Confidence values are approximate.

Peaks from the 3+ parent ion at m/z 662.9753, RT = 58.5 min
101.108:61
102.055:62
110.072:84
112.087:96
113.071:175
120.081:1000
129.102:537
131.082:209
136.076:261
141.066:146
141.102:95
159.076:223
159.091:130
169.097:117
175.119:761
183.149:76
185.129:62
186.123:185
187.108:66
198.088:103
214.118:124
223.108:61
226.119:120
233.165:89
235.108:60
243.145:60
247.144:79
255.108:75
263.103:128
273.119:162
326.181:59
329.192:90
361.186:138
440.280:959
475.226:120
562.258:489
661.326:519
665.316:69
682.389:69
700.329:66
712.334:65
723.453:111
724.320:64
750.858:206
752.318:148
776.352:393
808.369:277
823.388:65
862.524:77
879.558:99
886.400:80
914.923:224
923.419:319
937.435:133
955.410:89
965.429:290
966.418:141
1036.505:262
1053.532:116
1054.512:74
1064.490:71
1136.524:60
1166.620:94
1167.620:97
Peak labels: none made
Best match: no confident match

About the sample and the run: The analysed material came from Mus musculus. Experimental condition: strain: C57BL/6J; material: hippocampus; time: 7 days after status epilepticus induction. Digestion of the proteins employed trypsin. Recorded on Q Exactive.